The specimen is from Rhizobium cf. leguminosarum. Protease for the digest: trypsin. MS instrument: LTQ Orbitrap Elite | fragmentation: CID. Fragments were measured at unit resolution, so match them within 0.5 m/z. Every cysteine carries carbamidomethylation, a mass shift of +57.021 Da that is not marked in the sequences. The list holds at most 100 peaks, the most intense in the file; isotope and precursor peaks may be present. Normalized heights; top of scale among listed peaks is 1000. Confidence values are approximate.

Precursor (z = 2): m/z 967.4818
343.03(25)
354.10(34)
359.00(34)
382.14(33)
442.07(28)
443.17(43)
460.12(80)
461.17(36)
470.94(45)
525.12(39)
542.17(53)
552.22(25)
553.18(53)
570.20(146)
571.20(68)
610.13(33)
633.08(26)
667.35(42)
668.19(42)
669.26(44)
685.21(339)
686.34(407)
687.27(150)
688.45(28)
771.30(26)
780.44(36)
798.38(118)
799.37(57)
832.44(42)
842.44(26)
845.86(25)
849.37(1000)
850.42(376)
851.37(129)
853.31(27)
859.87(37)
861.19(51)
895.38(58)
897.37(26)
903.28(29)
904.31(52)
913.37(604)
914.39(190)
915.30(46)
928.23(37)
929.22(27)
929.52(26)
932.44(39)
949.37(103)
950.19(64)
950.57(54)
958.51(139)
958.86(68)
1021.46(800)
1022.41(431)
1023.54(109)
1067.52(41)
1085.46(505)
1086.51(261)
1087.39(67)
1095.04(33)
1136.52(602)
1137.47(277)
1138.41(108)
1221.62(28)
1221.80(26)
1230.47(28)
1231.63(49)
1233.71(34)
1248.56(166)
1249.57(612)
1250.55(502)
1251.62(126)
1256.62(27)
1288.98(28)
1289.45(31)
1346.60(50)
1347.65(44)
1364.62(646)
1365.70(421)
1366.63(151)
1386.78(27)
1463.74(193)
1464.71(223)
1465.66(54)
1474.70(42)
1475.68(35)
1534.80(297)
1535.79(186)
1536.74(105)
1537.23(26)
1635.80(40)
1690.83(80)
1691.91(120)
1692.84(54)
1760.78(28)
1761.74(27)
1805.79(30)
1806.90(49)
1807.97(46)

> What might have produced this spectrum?
KDGVAVDIDGDYPETLAR (0.99)

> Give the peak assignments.
m/z 382.14: b4-H2O
m/z 460.12: y4
m/z 552.22: b6-H2O
m/z 553.18: b6-NH3
m/z 570.20: b6
m/z 667.35: b7-H2O
m/z 669.26: y6-NH3
m/z 685.21: b7
m/z 686.34: y6
m/z 687.27: y6 M+1
m/z 780.44: b8-H2O
m/z 798.38: b8
m/z 799.37: b8 M+1
m/z 832.44: y7-NH3
m/z 845.86: y16^2
m/z 849.37: y7
m/z 850.42: y7 M+1
m/z 895.38: b9-H2O
m/z 913.37: b9
m/z 914.39: b9 M+1
m/z 958.51: parent-H2O^2
m/z 1021.46: y9
m/z 1022.41: y9 M+1
m/z 1067.52: b11-H2O
m/z 1085.46: b11
m/z 1086.51: b11 M+1
m/z 1136.52: y10
m/z 1137.47: y10 M+1
m/z 1230.47: b12-H2O
m/z 1248.56: b12
m/z 1249.57: y11
m/z 1250.55: y11 M+1
m/z 1346.60: y12-H2O
m/z 1364.62: y12
m/z 1365.70: y12 M+1
m/z 1463.74: y13
m/z 1474.70: b14
m/z 1475.68: b14 M+1
m/z 1534.80: y14
m/z 1535.79: y14 M+1
m/z 1690.83: y16
m/z 1805.79: y17

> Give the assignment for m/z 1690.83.
Ion: y16. m/z: 1690.83. Corresponds to the last 16 residues (GVAVDIDGDYPETLAR), charge 1+.